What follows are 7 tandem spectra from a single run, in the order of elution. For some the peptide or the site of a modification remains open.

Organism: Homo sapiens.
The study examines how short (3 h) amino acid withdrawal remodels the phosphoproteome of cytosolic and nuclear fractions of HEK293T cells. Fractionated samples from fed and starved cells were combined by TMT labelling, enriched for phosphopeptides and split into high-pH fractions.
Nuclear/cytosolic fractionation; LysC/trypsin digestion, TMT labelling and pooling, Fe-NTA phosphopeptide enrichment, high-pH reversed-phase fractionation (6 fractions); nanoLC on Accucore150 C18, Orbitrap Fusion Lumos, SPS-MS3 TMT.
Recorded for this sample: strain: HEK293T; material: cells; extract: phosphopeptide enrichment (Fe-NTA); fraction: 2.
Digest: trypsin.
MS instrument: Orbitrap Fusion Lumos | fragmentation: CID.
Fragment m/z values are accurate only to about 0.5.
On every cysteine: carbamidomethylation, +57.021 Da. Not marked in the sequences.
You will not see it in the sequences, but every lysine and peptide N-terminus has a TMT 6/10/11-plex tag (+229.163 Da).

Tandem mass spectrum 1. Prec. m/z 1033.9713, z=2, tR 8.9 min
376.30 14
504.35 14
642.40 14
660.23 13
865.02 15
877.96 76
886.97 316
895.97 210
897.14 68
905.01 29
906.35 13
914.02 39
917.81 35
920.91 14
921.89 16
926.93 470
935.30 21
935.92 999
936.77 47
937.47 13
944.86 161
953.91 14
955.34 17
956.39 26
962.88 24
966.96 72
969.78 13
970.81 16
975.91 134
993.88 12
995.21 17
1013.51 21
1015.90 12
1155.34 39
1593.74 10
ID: AS(ph)TSKS(ph)ESS(ph)QK
How sure: doubtful
Could also be: AS(ph)TSKS(ph)ES(ph)SQK (doubtful); ASTS(ph)KS(ph)ESS(ph)QK (doubtful); ASTS(ph)KS(ph)ES(ph)SQK (doubtful)
Localization is not certain.
Explained peaks, taking the likeliest candidate: 886.97 y5 | 956.39 y6-H3PO4 | 1013.51 b5 | 504.35 y2 | 376.30 y1 | 660.23 y4-H3PO4 | 1593.74 b10-H3PO4

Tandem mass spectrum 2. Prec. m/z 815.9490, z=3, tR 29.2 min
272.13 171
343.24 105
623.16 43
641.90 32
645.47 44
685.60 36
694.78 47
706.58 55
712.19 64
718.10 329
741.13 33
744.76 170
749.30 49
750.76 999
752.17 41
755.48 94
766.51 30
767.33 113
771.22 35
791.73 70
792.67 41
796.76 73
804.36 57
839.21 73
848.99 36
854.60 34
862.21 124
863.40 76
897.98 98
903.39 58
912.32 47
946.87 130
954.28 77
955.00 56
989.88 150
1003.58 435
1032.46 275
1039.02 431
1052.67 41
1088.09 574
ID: M(ox)NEEIS(ph)S(ph)DS(ph)ESES(ph)LAPR
How sure: leaning
Could also be: none in contention
Explained peaks: 1088.09 b15^2 | 1003.58 b14-H3PO4^2 | 1039.02 b15-H3PO4^2 | 272.13 y2 | 946.87 b13-H3PO4^2 | 862.21 b5 | 343.24 y3 | 755.48 b10-H3PO4^2 | 839.21 y7 | 903.39 b12-H2O^2 | 804.36 b10^2 | 749.30 b4 | 912.32 b12^2 | 623.16 y5 | 752.17 y6

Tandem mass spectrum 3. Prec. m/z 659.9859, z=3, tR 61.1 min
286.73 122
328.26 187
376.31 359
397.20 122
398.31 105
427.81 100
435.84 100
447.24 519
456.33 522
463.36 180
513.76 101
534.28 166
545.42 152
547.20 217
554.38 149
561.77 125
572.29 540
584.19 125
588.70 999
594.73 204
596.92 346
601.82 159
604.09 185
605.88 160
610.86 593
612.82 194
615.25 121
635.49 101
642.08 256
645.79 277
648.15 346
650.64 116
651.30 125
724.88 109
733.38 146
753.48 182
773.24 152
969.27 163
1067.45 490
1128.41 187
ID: S(ph)PPLS(ph)PVGTT(ph)PVK
How sure: fairly confident
Could also be: none in contention
Explained peaks: 588.70 y9-H3PO4^2 | 572.29 y3 | 456.33 y6^2 | 1067.45 b7 | 376.31 y1 | 328.26 y4-H3PO4^2 | 753.48 y4 | 534.28 b7^2 | 773.24 b5-H3PO4 | 545.42 y8-H2O^2 | 554.38 y8^2 or y3-H2O | 286.73 y3^2 | 397.20 b1 | 513.76 b8-H3PO4^2 | 427.81 y5^2 | 435.84 b6-H3PO4^2

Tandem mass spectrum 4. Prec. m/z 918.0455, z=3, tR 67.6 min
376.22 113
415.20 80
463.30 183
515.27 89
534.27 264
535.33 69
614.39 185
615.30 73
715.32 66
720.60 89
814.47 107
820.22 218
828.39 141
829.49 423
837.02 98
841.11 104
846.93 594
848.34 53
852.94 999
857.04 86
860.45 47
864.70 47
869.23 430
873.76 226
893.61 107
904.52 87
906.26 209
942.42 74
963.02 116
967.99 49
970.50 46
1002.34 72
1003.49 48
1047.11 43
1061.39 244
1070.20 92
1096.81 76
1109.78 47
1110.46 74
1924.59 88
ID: SVVVTLNDS(ph)DDS(ph)ES(ph)DGEASK
How sure: fairly confident
Could also be: none in contention
Explained peaks: 534.27 y3 | 906.26 y13^2 | 614.39 b4 | 463.30 y2 | 828.39 b6 | 963.02 y14^2 | 376.22 y1 | 1070.20 y16^2 or y17-H3PO4^2 | 515.27 b3 | 1924.59 y14 | 904.52 y7-H3PO4 | 857.04 y13-H3PO4^2 | 1096.81 b18-H3PO4^2 | 942.42 b7 | 615.30 b4 isotope | 1002.34 y7 | 535.33 y3 isotope | 715.32 b5 | 848.34 y12^2 | 967.99 b15-H3PO4^2 | 1003.49 y7 isotope | 1109.78 b17^2 | 970.50 y15-H3PO4^2

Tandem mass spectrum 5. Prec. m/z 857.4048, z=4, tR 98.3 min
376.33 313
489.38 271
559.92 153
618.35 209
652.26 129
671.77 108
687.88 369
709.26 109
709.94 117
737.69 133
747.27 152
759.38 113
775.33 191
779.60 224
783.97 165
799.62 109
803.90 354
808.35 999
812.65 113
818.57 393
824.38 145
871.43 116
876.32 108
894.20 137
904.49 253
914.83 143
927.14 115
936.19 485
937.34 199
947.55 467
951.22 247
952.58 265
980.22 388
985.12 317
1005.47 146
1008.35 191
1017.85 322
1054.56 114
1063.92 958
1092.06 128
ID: LLHNS(ph)EDEQS(ph)LKS(ph)EIEEEELK
How sure: leaning
Could also be: none in contention
Explained peaks: 808.35 b15^3 | 947.55 b19-H3PO4^3 | 818.57 b16-H3PO4^3 | 980.22 b19^3 | 376.33 y1 | 489.38 y2 | 779.60 b11-H3PO4^2 | 618.35 y3 | 559.92 b7^2 or y7^2 | 747.27 y4 | 1005.47 y6 | 894.20 y11-H3PO4^2 or b17^3 | 876.32 y5 | 671.77 b12^3

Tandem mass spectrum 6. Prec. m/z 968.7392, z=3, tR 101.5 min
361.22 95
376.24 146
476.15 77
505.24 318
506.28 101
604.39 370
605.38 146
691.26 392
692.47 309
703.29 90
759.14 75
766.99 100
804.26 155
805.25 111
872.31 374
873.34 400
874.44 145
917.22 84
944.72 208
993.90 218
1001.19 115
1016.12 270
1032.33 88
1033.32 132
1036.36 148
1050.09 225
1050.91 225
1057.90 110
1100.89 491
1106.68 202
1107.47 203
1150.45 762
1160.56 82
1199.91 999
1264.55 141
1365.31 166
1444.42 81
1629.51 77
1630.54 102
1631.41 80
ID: EEEN(deam)ADS(ph)DDEGELQDLLSQDWR as its M+1 isotope
How sure: tentative
Could also be: EEENADS(ph)DDEGELQDLLSQDWR as its M+2 isotope (doubtful)
The 1 Da shift has two readings: isotope or deamidation.
Explained peaks, taking the likeliest candidate: 1150.45 b18^2 | 691.26 y5 | 872.31 b13^2 | 604.39 y4 | 993.90 b15^2 or y16^2 | 944.72 b15-H3PO4^2 or y16-H3PO4^2 | 1106.68 b17^2 | 1365.31 b21^2 | 804.26 y6 | 605.38 y4 isotope | 1057.90 b17-H3PO4^2 | 1630.54 b12 | 766.99 b12-H3PO4^2 | 361.22 y2 | 1032.33 y8 | 917.22 y7 | 1160.56 y9 | 1444.42 b10 | 1631.41 b12 isotope | 476.15 y3

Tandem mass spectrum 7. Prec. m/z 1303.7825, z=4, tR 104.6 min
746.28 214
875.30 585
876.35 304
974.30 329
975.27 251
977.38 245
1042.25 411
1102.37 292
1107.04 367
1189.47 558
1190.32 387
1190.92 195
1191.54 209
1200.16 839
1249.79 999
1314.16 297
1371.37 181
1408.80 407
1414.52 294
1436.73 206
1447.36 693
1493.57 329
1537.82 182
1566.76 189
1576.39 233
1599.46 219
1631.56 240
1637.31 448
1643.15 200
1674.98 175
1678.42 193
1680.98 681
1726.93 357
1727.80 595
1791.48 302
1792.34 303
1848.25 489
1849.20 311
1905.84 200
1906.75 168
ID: DKQEDS(ph)S(ph)DDDEAEEGEVEDENSS(ph)DVELDTLSQVEEESLLR
How sure: doubtful
Could also be: DKQEDS(ph)S(ph)DDDEAEEGEVEDENS(ph)SDVELDTLSQVEEESLLR (doubtful); DKQEDS(ph)SDDDEAEEGEVEDENS(ph)S(ph)DVELDTLSQVEEESLLR (doubtful); DKQEDSS(ph)DDDEAEEGEVEDENS(ph)S(ph)DVELDTLSQVEEESLLR (doubtful)
Localization is not certain.
Explained peaks, taking the likeliest candidate: 1200.16 b17-H3PO4^2 | 875.30 y7 | 1189.47 y10 | 1042.25 b13^2 | 1190.32 y10 isotope | 1726.93 b25^2 | 974.30 y8 | 876.35 y7 isotope | 1791.48 b26^2 | 1102.37 y9 | 975.27 y8 isotope | 977.38 b12^2 | 1631.56 y14 | 746.28 y6 | 1371.37 b19^2